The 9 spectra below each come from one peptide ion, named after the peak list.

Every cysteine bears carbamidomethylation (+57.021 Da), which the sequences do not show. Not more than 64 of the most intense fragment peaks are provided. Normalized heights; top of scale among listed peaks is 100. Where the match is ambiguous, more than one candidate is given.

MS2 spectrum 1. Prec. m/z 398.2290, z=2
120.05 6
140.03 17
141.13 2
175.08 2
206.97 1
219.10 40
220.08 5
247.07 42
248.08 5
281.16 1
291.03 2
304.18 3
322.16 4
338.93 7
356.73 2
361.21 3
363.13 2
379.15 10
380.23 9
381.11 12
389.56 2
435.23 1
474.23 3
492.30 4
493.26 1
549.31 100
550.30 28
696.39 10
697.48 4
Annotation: 175.08 = y1 +R; 322.16 = y2 +F; 435.23 = y3 +L; 492.30 = y4 +G; 549.31 = y5 +G; 696.39 = y6 +F; 247.07 = b2 +VF; 361.21 = b4 +GG; 474.23 = b5 +L; 219.10 = a2; 120.05 = imm F; 493.26 = y4 isotope; 550.30 = y5 isotope; 697.48 = y6 isotope
Sequence: VFGGLFR
Probability: 99%
Runners-up: none in contention
PTMs: none; Order not shown by the fragments: none

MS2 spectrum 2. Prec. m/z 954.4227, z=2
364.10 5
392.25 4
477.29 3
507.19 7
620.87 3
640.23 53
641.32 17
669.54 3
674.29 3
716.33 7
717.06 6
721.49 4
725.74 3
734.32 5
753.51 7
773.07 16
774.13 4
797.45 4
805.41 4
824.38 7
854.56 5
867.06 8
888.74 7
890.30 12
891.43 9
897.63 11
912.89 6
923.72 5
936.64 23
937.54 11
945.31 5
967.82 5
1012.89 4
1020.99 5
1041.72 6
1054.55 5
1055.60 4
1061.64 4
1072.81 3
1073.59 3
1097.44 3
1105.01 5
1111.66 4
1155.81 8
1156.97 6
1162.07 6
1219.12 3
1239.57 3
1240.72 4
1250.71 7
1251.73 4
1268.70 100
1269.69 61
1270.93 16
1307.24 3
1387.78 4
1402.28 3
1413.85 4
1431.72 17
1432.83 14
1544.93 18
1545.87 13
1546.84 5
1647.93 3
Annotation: 364.10 = y3 +DDD; 477.29 = y4 +I; 640.23 = y5 +Y; 753.51 = y6 +I; 854.56 = y7 +T; 1111.66 = y9 +QE; 1239.57 = y10 +Q; 669.54 = b6; 797.45 = b7 +Q; 1054.55 = b9 +QE; 1155.81 = b10 +T; 1268.70 = b11 +I; 1431.72 = b12 +Y; 1544.93 = b13 +I; 1250.71 = b11-H2O; 1413.85 = b12-H2O; 897.63 = a8; 1240.72 = a11; 641.32 = y5 isotope; 1055.60 = b9 isotope; 1156.97 = b10 isotope; 1269.69 = b11 isotope; 1432.83 = b12 isotope; 1545.87 = b13 isotope
Sequence: M(+15.99)FGGLFQQETIYIDDD
Probability: 90%
Runners-up: none in contention
PTMs: oxidation on M1; Order not shown by the fragments: M1-F6, Q8-E9

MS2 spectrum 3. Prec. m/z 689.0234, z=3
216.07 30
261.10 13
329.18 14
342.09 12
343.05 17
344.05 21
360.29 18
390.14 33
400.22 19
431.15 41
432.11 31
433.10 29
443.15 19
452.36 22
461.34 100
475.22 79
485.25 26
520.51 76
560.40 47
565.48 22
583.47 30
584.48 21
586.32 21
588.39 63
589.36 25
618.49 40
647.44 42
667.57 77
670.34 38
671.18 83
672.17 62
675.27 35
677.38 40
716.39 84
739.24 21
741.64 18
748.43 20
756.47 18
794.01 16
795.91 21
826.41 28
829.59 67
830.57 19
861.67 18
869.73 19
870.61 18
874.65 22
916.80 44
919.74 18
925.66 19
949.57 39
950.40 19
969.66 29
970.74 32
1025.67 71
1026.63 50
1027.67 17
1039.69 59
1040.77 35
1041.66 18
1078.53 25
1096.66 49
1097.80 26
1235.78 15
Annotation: 261.10 = y2 +NK; 390.14 = y3 +E; 461.34 = y4 +A; 560.40 = y5 +V; 647.44 = y6 +S; 748.43 = y7 +T; 949.57 = y9 +SN; 1096.66 = y10 +F; 925.66 = y18^2; 216.07 = b2 +SQ; 329.18 = b3 +I; 400.22 = b4 +A; 586.32 = b6 +SV; 756.47 = b8 +VA; 969.66 = b10 +NV; 485.25 = b10^2; 794.01 = b16-H2O^2; 829.59 = b17-H2O^2; 950.40 = y9 isotope; 1097.80 = y10 isotope
Sequence: SQIASVVANVFSNTSVAENK
Probability: 99%
Runners-up: none in contention
PTMs: none; Order not shown by the fragments: S1-Q2, S5-V6, V7-A8, N9-V10, S12-N13, N19-K20

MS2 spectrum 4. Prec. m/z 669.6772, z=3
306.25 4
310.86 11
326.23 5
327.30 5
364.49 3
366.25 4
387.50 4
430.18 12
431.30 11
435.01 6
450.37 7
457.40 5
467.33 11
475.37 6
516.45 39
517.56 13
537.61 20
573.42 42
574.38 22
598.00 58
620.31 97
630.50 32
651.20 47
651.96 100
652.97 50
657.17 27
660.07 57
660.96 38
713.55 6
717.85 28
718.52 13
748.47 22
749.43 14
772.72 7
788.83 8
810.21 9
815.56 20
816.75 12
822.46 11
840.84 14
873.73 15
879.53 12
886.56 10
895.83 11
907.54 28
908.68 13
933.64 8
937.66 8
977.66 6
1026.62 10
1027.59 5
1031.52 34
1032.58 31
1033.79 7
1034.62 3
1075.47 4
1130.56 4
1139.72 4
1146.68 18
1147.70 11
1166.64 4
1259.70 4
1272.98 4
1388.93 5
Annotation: 620.31 = y6; 310.86 = y6^2; 748.47 = y7 +Q; 717.85 = y13^2; 840.84 = y15^2 +FV; 573.42 = b5; 1031.52 = b9; 516.45 = b9^2; 1146.68 = b10 +D; 1259.70 = b11 +L; 630.50 = b11^2; 895.83 = b16^2; 457.40 = b4-NH3; 815.56 = b14-H2O^2; 886.56 = b16-H2O^2; 749.43 = y7 isotope; 1147.70 = b10 isotope
Sequence: VVQFVTNNEDLQPYAAAK
Probability: 90%
Runners-up: none in contention
PTMs: none; Order not shown by the fragments: V1-Q3, F4-V5, T6-E9, P13-A16, A17-K18

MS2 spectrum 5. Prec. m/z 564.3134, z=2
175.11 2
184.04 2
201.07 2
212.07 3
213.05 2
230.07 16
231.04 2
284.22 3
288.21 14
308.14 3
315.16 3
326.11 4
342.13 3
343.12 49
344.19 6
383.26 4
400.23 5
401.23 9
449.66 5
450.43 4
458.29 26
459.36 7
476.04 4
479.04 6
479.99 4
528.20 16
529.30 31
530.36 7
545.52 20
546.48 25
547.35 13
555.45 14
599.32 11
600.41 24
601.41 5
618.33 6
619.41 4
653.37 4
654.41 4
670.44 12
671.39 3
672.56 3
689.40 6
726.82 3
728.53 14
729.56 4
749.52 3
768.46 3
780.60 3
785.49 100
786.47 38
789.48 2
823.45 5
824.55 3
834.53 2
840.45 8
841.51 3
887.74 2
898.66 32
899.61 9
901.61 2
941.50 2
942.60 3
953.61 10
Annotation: 175.11 = y1 +R; 288.21 = y2 +L; 401.23 = y3 +L; 458.29 = y4 +G; 529.30 = y5 +A; 600.41 = y6 +A; 728.53 = y7 +Q; 785.49 = y8 +G; 898.66 = y9 +I; 230.07 = b2 +ND; 343.12 = b3 +I; 400.23 = b4 +G; 528.20 = b5 +Q; 599.32 = b6 +A; 670.44 = b7 +A; 840.45 = b9 +GL; 953.61 = b10 +L; 768.46 = y8-NH3; 212.07 = b2-H2O; 326.11 = b3-NH3; 653.37 = b7-NH3; 823.45 = b9-NH3; 315.16 = a3; 555.45 = prec-H2O^2; 459.36 = y4 isotope; 530.36 = y5 isotope; 601.41 = y6 isotope; 671.39 = b7 isotope; 729.56 = y7 isotope; 786.47 = y8 isotope; 824.55 = b9-NH3 isotope; 841.51 = b9 isotope; 899.61 = y9 isotope
Sequence: NDIGQAAGLLR
Probability: 99%
Runners-up: none in contention
PTMs: none; Order not shown by the fragments: N1-D2

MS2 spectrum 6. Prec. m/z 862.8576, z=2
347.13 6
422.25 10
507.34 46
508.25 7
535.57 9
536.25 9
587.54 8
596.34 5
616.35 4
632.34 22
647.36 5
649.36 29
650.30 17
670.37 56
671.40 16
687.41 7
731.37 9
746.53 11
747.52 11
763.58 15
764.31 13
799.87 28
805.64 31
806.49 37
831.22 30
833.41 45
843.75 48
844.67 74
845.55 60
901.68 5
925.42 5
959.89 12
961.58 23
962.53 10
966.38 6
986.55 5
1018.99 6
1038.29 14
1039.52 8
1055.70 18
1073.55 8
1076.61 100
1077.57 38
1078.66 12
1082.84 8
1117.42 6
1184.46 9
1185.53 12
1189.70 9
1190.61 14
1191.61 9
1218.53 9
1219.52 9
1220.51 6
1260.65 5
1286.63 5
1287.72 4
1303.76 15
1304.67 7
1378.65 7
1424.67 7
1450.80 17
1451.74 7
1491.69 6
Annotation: 507.34 = y4; 670.37 = y5 +Y; 833.41 = y6 +Y; 961.58 = y7 +Q; 1076.61 = y8 +D; 1189.70 = y9 +I; 1303.76 = y10 +N; 1450.80 = y11 +M(+15.99); 422.25 = b3 +NCM(+15.99); 536.25 = b4 +N; 649.36 = b5 +I; 764.31 = b6 +D; 1218.53 = b9 +QYY; 1378.65 = b10 +C; 1491.69 = b11 +L; 1286.63 = y10-NH3; 632.34 = b5-NH3; 1190.61 = a9; 671.40 = y5 isotope; 962.53 = y7 isotope; 1077.57 = y8 isotope; 1287.72 = y10-NH3 isotope; 1304.67 = y10 isotope; 1451.74 = y11 isotope
Sequence: NCM(+15.99)NIDQYYCLSK
Probability: 99%
Runners-up: none in contention
PTMs: oxidation on M3; Order not shown by the fragments: N1-C2, S12-K13

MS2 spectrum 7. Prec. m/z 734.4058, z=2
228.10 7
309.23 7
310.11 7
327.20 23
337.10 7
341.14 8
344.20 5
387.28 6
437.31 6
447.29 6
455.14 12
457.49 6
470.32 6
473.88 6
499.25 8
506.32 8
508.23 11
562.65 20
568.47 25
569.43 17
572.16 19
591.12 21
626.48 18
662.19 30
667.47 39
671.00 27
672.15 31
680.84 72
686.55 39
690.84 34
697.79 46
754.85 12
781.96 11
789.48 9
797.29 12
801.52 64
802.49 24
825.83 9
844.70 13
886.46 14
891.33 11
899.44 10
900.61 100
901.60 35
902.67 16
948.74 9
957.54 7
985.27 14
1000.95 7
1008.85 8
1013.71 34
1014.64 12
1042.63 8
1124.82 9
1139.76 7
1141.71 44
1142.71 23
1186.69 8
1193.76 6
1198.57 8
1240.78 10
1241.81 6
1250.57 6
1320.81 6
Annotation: 686.55 = y6; 801.52 = y7 +D; 900.61 = y8 +V; 1013.71 = y9 +I; 1141.71 = y10 +Q; 1240.78 = y11 +V; 228.10 = b2 +NL; 327.20 = b3 +V; 568.47 = b5 +QI; 667.47 = b6 +V; 562.65 = y10-H2O^2; 309.23 = b3-H2O; 437.31 = b4-H2O; 802.49 = y7 isotope; 901.60 = y8 isotope; 1014.64 = y9 isotope; 1142.71 = y10 isotope; 1241.81 = y11 isotope
Sequence: NLVQIVDPAEIEK
Probability: 99%
Runners-up: none in contention
PTMs: none; Order not shown by the fragments: N1-L2, P8-K13

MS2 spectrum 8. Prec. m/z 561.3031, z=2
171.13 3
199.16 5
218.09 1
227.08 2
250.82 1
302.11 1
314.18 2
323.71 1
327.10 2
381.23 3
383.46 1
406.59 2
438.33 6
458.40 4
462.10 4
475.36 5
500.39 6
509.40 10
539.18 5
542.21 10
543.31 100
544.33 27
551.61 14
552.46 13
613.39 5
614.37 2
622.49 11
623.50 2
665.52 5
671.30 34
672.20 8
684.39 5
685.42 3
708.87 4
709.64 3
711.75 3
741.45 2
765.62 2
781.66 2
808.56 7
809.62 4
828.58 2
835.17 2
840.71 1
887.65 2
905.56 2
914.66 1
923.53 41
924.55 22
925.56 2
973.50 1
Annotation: 381.23 = y3 +SFK; 438.33 = y4 +G; 509.40 = y5 +A; 622.49 = y6 +L; 808.56 = y7 +W; 923.53 = y8 +D; 199.16 = b2 +VV; 314.18 = b3 +D; 500.39 = b4 +W; 613.39 = b5 +L; 684.39 = b6 +A; 741.45 = b7 +G; 905.56 = y8-H2O; 614.37 = b5 isotope; 623.50 = y6 isotope; 809.62 = y7 isotope; 924.55 = y8 isotope
Sequence: VVDWLAGSFK
Probability: 99%
Runners-up: none in contention
PTMs: none; Order not shown by the fragments: S8-K10

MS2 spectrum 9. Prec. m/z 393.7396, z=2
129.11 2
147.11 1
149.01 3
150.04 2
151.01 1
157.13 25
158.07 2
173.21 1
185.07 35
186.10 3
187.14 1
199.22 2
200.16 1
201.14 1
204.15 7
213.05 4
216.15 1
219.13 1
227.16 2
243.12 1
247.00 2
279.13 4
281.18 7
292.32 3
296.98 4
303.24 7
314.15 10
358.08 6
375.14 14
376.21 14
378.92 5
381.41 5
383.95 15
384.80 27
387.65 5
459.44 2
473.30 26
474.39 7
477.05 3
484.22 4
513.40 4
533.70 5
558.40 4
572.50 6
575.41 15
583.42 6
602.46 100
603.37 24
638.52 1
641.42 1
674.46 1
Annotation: 147.11 = y1 +K; 204.15 = y2 +G; 303.24 = y3 +V; 473.30 = y5 +GI; 602.46 = y6 +E; 185.07 = b2 +AL; 314.15 = b3 +E; 484.22 = b5 +GI; 583.42 = b6 +V; 157.13 = a2; 384.80 = prec-H2O^2; 474.39 = y5 isotope; 603.37 = y6 isotope
Sequence: ALEGIVGK
Probability: 99%
Runners-up: none in contention
PTMs: none; Order not shown by the fragments: A1-L2, G4-I5

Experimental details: The sample under study is from Populus tremula x Populus alba. Cleavage enzyme: trypsin. Acquisition instrument: LTQ Orbitrap Velos. Fragments were measured at unit resolution, so match them within 0.5 m/z.